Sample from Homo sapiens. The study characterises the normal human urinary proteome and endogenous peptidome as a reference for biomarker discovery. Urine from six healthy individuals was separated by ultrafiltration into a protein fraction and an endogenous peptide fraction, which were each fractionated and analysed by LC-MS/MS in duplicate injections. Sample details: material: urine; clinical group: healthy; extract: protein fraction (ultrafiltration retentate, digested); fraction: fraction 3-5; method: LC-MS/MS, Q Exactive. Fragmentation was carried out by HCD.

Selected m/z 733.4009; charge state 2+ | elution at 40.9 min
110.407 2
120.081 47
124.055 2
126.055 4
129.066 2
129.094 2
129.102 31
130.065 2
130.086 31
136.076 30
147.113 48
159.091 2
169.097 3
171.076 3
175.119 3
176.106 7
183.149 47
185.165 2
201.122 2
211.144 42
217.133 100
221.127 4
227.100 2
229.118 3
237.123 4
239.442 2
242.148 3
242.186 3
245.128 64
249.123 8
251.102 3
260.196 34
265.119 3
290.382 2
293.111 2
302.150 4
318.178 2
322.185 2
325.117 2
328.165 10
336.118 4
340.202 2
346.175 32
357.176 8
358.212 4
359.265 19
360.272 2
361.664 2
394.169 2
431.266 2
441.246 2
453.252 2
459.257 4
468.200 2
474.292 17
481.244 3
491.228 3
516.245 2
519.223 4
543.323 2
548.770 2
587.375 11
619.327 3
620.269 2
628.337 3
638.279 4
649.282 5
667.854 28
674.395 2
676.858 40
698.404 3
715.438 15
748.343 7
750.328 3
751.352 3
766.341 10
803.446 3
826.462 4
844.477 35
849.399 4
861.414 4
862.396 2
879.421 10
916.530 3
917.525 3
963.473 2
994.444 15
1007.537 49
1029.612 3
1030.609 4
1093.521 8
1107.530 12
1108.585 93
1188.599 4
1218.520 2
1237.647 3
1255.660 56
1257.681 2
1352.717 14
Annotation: 147.113 -> y1, 260.196 -> y2, 359.265 -> y3, 474.292 -> y4, 587.375 -> y5, 715.438 -> y6, 844.477 -> y7, 1007.537 -> y8, 1108.585 -> y9, 1255.660 -> y10, 628.337 -> y10^2+, 1352.717 -> y11, 676.858 -> y11^2+, 211.144 -> b2, 358.212 -> b3, 459.257 -> b4, 879.421 -> b7, 1107.530 -> b9, 129.102 -> y1-H2O, 130.086 -> y1-NH3, 242.186 -> y2-H2O, 698.404 -> y6-NH3, 826.462 -> y7-H2O, 1237.647 -> y10-H2O, 619.327 -> y10-H2O^2+, 667.854 -> y11-H2O^2+, 340.202 -> b3-H2O, 441.246 -> b4-H2O, 861.414 -> b7-H2O, 862.396 -> b7-NH3, 1188.599 -> b10-H2O, 183.149 -> a2, 431.266 -> a4, 201.122 -> int. LD-CO, 217.133 -> int. PF-CO, 221.127 -> int. FT-CO, 229.118 -> int. LD, 237.123 -> int. TY-CO, 242.148 -> int. QL, 245.128 -> int. PF, 249.123 -> int. FT, 265.119 -> int. TY, 293.111 -> int. YE, 328.165 -> int. PFT-H2O, 346.175 -> int. PFT, 357.176 -> int. QLD, 638.279 -> int. PFTYE, 766.341 -> int. PFTYEQ, 120.081 -> Imm-F, 136.076 -> Imm-Y
Best candidate: IPFTYEQLDVLK
How sure: very high
Lower-ranked matches: none in contention
Modifications: none
Theoretical neutral mass: 1464.7864 Da
Precursor error: +0.6 ppm
Share of listed intensity explained: 87%
Bonds covered: 11 of 11
From protein: Mesothelin (MSLN, Q13421)
Residues: 342-353
Organism: Homo sapiens
Neutral mass: 1464.787 Da
Order not shown by the fragments: none